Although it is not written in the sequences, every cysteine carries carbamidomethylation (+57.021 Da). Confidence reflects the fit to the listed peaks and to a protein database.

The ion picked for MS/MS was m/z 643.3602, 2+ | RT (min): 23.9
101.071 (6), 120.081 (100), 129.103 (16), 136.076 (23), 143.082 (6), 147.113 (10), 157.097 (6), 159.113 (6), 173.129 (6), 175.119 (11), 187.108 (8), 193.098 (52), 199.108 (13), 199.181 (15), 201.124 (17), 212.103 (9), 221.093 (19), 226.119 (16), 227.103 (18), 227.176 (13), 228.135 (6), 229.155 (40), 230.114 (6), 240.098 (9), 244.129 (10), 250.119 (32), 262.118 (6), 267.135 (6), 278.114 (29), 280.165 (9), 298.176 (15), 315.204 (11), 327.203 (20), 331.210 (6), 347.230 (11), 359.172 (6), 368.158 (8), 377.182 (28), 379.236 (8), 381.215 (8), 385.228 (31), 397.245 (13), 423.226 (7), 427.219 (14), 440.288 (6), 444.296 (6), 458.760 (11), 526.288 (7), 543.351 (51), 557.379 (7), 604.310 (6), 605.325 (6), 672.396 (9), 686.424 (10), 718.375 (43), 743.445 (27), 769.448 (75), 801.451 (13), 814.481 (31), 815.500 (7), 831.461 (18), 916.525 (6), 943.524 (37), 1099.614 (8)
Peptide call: VSGVEAGEIIGVR
Conf.: 99%
Modifications: none
Formula: C55H96N16O19
Monoisotopic mass: 1284.7038 Da
Error: +1.6 ppm
Matched intensity: 17%
Order taken from the database: V1-S2, G11-V12
What each peak is:
- 175.119: y1
- 331.210: y3
- 444.296: y4
- 557.379: y5
- 686.424: y6
- 743.445: y7
- 814.481: y8
- 943.524: y9
- 1099.614: y11
- 187.108: b2
- 244.129: b3
- 226.119: b3-H2O
- 159.113: a2

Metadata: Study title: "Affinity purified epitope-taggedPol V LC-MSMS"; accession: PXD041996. Sample organism: Arabidopsis thaliana. Sample conditions: strain: T87 cell line; material: cultured cells; genotype: stably expressing 3xFLAG-10xHis-NRPE1 and GFP; extract: anti-FLAG affinity purified Pol V complex; medium: JPL3 medium. The peptides result from digestion with trypsin. The measurements used Q Exactive as the mass spectrometer and HCD for fragmentation.